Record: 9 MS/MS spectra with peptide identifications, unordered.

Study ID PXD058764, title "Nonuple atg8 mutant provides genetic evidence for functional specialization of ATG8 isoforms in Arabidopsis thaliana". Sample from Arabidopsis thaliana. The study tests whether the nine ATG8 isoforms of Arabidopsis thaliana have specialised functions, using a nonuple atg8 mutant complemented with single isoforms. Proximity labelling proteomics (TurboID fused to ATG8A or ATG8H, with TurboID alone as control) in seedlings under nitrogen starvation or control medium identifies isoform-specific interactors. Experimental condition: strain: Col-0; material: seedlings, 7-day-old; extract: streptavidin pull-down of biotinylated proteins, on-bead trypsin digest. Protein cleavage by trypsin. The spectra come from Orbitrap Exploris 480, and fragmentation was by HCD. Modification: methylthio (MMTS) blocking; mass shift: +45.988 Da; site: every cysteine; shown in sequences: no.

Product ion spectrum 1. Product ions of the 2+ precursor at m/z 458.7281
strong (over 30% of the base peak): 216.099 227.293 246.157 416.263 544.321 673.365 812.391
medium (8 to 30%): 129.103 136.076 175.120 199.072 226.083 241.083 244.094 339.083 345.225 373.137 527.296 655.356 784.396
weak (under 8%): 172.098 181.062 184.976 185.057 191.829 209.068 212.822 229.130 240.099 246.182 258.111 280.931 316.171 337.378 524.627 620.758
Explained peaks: y1 at 175.120, a2 at 216.099, b2-H2O at 226.083, y2-NH3 at 229.130, internal EQ-H2O at 240.099, b2 at 244.094, y2 at 246.157, internal EQ at 258.111, y3 at 345.225, b3 at 373.137, y4 at 416.263, y5-NH3 at 527.296, y5 at 544.321, y6-H2O at 655.356, y6 at 673.365, y7-H2O at 784.396
Peptide candidates:
  NEEQAVAR (almost certain)

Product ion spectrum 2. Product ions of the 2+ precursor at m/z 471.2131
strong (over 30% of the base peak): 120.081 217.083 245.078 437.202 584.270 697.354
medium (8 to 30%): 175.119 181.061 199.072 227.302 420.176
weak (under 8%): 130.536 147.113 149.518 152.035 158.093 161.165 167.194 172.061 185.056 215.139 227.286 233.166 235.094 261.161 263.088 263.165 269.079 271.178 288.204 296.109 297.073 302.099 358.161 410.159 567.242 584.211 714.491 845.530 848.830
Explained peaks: imm F at 120.081, y1-NH3 at 158.093, y1 at 175.119, a2 at 217.083, internal LF-CO at 233.166, internal CI-CO at 235.094, b2 at 245.078, internal LF at 261.161, internal CI at 263.088, internal FC-CO at 269.079, y2-NH3 at 271.178, y2 at 288.204, internal FC at 297.073, b3 at 358.161, internal LFC at 410.159, y3-NH3 at 420.176, y3 at 437.202, y4-NH3 at 567.242, y4 at 584.270, y5 at 697.354
Peptide candidates:
  DELFCIR (almost certain)

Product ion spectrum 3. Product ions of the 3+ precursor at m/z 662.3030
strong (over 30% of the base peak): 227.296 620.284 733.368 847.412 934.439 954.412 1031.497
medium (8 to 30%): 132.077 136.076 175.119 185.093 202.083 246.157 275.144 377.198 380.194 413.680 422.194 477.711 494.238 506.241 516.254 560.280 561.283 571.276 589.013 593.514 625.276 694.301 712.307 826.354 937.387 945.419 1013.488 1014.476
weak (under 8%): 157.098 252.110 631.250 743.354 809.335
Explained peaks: internal PS-CO at 157.098, y1 at 175.119, internal PS at 185.093, internal SN at 202.083, y2 at 246.157, internal HN at 252.110, y3 at 377.198, b3 at 380.194, b7^2 at 413.680, b8^2 at 477.711, b4 at 494.238, y4 at 506.241, y9^2 at 516.254, y10-H2O^2 at 571.276, y5 at 620.284, b5 at 625.276, b6-H2O at 694.301, b6 at 712.307, y6 at 733.368, b7-NH3 at 809.335, b7 at 826.354, y7 at 847.412, y8 at 934.439, b8-NH3 at 937.387, b8 at 954.412, y9-H2O at 1013.488, y9-NH3 at 1014.476, y9 at 1031.497
Peptide candidates:
  LEHNMSNQPSNINEMAR (almost certain)

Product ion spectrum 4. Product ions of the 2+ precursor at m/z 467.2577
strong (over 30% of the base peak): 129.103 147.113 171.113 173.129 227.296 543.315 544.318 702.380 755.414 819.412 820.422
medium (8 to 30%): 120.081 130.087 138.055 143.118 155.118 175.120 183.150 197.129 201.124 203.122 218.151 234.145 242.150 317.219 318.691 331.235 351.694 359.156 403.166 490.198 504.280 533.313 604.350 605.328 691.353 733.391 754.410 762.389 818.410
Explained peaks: y1-H2O at 129.103, y1-NH3 at 130.087, y1 at 147.113, a2 at 173.129, b2 at 201.124, y2 at 218.151, y3 at 331.235, internal SEAA at 359.156, internal EAAM at 403.166, y5 at 533.313, y6 at 604.350, y7 at 733.391, y8 at 820.422
Peptide candidates:
  ISEAAMIAK (almost certain)

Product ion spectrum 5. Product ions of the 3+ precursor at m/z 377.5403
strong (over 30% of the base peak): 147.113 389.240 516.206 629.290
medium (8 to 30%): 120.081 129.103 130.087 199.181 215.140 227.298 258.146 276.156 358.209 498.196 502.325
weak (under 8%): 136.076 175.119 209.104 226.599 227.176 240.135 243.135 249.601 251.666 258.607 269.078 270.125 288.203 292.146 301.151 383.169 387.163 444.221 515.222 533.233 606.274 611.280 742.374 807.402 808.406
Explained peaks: y1-H2O at 129.103, y1-NH3 at 130.087, y1 at 147.113, internal IL-CO at 199.181, internal LE-CO at 215.140, internal IL at 227.176, internal LE at 243.135, b4-H2O^2 at 249.601, y4^2 at 251.666, y2-H2O at 258.146, b4^2 at 258.607, y2 at 276.156, b3-H2O at 383.169, internal RDD at 387.163, y3 at 389.240, b4-H2O at 498.196, y4 at 502.325, b4 at 516.206, b5-H2O at 611.280, b5 at 629.290, b6 at 742.374
Peptide candidates:
  ERDDILLEK (almost certain)

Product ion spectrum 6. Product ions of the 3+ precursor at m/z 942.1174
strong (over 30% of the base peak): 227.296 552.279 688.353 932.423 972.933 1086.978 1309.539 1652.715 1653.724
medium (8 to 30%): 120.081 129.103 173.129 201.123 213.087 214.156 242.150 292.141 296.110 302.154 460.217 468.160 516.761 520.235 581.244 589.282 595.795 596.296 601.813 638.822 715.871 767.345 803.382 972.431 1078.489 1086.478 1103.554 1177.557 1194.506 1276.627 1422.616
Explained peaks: y1-H2O at 129.103, a2 at 173.129, b2 at 201.123, y6 at 688.353, y7 at 803.382, y8 at 932.423, y10 at 1194.506, y11 at 1309.539, y12 at 1422.616
Peptide candidates:
  ISPDIAEQHQLAVIDCLEDPDDTLK (highly likely)

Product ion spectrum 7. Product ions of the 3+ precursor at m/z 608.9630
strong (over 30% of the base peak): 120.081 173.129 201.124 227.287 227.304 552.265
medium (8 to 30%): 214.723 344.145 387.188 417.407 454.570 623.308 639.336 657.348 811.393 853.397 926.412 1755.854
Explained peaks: imm F at 120.081, a2 at 173.129, b2 at 201.124, internal VED at 344.145, y3-H2O at 387.188, y4 at 552.265, y5 at 623.308, b6-H2O at 639.336, b6 at 657.348, y7 at 811.393, y8 at 926.412
Peptide candidates:
  SLVEDLLEDSTAFEEK (highly likely)

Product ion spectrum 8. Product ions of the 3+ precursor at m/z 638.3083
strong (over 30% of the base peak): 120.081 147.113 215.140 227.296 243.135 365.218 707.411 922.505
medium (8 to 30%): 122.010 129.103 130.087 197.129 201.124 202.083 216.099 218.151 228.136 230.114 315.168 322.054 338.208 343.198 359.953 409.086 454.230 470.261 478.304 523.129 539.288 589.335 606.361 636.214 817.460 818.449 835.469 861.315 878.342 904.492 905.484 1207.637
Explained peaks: imm F at 120.081, y1-H2O at 129.103, y1-NH3 at 130.087, y1 at 147.113, y2-NH3 at 201.124, internal NS at 202.083, a2 at 215.140, internal SQ at 216.099, y2 at 218.151, internal LN at 228.136, internal QT at 230.114, b2 at 243.135, internal LNS at 315.168, internal CGD at 322.054, b3-H2O at 338.208, internal TQI at 343.198, y3 at 365.218, internal SCGD at 409.086, b4 at 470.261, y4 at 478.304, b5-H2O at 539.288, y5-NH3 at 589.335, y5 at 606.361, y6 at 707.411, y7-H2O at 817.460, y7-NH3 at 818.449, y7 at 835.469, b8-NH3 at 861.315, b8 at 878.342, y8-H2O at 904.492, y8-NH3 at 905.484, y8 at 922.505, y11 at 1207.637
Peptide candidates:
  ELLNSCGDLSQTQIFAK (almost certain)

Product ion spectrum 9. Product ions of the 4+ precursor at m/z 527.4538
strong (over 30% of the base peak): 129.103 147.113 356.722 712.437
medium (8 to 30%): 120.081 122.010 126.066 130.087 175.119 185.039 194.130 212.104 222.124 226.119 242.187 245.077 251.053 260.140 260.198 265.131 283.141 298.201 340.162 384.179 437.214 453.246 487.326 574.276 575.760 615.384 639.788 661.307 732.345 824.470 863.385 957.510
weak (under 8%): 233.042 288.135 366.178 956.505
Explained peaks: imm F at 120.081, y1 at 175.119, a2 at 251.053, internal PNA at 283.141, y3 at 437.214, y4 at 574.276, y10-H2O^2 at 575.760, y12-H2O^2 at 639.788, y5 at 661.307, y6 at 732.345, y7 at 863.385
Peptide candidates:
  ECPNATCGAGTFMASHFDR (highly likely)